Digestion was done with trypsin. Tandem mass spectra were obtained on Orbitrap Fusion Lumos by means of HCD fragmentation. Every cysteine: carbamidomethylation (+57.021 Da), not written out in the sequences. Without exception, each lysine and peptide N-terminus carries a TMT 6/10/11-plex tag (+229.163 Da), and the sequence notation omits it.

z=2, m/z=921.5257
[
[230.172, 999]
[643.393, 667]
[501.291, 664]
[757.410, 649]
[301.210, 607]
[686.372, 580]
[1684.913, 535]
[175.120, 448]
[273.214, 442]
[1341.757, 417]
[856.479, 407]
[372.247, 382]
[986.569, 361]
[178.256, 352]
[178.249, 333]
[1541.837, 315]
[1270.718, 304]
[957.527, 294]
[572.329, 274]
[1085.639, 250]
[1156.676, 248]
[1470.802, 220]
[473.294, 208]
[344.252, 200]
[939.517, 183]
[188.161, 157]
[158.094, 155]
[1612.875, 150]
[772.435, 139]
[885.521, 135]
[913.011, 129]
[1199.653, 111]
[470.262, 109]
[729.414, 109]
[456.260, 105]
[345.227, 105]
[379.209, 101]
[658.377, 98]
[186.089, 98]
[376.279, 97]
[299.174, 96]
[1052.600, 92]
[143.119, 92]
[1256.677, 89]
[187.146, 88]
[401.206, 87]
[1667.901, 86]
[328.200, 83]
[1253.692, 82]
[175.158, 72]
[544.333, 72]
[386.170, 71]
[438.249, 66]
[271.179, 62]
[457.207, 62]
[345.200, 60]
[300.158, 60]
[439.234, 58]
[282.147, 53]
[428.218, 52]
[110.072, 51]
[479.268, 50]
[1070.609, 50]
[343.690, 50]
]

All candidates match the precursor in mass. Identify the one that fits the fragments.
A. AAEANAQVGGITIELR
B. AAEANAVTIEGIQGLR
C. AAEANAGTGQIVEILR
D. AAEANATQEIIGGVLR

Answer: B

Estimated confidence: 0.99
Explained peaks:
| m/z | ion |
|---|---|
| 175.120 | y1 |
| 345.227 | y3 |
| 643.393 | y6 |
| 772.435 | y7 |
| 885.521 | y8 |
| 986.569 | y9 |
| 1085.639 | y10 |
| 1156.676 | y11 |
| 1270.718 | y12 |
| 1341.757 | y13 |
| 1470.802 | y14 |
| 1541.837 | y15 |
| 301.210 | b1 |
| 372.247 | b2 |
| 501.291 | b3 |
| 572.329 | b4 |
| 686.372 | b5 |
| 757.410 | b6 |
| 856.479 | b7 |
| 957.527 | b8 |
| 1070.609 | b9 |
| 1199.653 | b10 |
| 1256.677 | b11 |
| 158.094 | y1-17 |
| 271.179 | y2-17 |
| 328.200 | y3-17 |
| 456.260 | y4-17 |
| 1253.692 | y12-17 |
| 939.517 | b8-18 |
| 1052.600 | b9-18 |
| 273.214 | a1 |
| 344.252 | a2 |
| 473.294 | a3 |
| 544.333 | a4 |
| 658.377 | a5 |
| 729.414 | a6 |
| 913.011 | p-17^2+ |
| 186.089 | int AN |
| 282.147 | int IEG-18 |
| 299.174 | int GIQ |
| 300.158 | int IEG |
| 386.170 | int AEAN |
| 401.206 | int TIEG |
| 428.218 | int EGIQ |
| 230.172 | intact tag |